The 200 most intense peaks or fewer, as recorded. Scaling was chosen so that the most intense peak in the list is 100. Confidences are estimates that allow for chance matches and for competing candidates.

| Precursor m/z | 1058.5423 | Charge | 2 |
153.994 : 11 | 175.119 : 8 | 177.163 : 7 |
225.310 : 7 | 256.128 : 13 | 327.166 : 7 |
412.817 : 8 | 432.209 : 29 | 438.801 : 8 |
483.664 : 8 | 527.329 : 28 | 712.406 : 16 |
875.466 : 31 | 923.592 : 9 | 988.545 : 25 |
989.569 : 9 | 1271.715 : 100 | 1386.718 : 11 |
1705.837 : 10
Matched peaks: 175.119 (y1); 527.329 (y5); 712.406 (y7); 875.466 (y8); 988.545 (y9); 1271.715 (y12); 1386.718 (y13)
First choice: VALQGNM(ox)DPSVLYANPAAIR 0.90
Theoretical neutral mass: 2115.0783 Da
Precursor mass error: -3.9 ppm
Intensity explained: 63%
Bonds covered: 7 of 19
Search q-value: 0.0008
Organism: Pseudomonas aeruginosa

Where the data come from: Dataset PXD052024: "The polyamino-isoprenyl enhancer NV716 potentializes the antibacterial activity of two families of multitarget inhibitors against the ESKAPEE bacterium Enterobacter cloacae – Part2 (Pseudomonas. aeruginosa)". Sample source (organism): Pseudomonas aeruginosa BWHPSA046. Sample details: strain: PAO1; material: total cell lysate; extract: streptavidin enrichment of desthiobiotin-clicked proteins. Enzyme used for proteolysis: trypsin. MS instrument: Q Exactive Plus. Processing: isotope clusters collapsed and converted to charge 1; other peaks left as measured.